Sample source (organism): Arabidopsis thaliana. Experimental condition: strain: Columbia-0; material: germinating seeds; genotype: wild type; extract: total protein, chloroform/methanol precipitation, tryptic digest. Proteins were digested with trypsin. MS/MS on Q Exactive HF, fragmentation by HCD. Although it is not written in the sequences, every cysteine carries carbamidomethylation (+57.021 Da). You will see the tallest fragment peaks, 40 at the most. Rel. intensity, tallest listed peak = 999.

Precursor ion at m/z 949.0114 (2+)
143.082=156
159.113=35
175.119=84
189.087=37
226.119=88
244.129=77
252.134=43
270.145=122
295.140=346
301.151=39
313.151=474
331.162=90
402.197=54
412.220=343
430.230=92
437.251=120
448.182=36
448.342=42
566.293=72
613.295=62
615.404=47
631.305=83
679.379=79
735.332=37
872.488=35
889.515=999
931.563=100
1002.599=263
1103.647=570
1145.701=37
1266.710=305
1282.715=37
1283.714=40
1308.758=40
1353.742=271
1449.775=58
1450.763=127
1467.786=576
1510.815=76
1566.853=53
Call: (carb)-VTSVNSYTLPILEYVR (0.90)
Mods: carbamylation on the N-terminus
Precursor mass error: +4.7 ppm
Matched intensity: 83%
Bond coverage: 13 of 15
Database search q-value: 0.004
Measured neutral mass: 1896.008 Da
Stretches of unproven order: P10-I11, Y14-V15
Peak annotations:
  143.082 b_1
  175.119 y_1
  189.087 internal-TS
  226.119 b_2-H2O
  244.129 b_2
  301.151 internal-SVN
  313.151 b_3-H2O
  331.162 b_3
  402.197 internal-TSVN
  412.220 b_4-H2O
  430.230 b_4
  437.251 y_3
  566.293 y_4
  613.295 b_6-H2O
  631.305 b_6
  679.379 y_5
  872.488 y_7-NH3
  889.515 y_7
  1002.599 y_8
  1103.647 y_9
  1266.710 y_10
  1353.742 y_11
  1449.775 y_12-H2O
  1450.763 y_12-NH3
  1467.786 y_12
  1566.853 y_13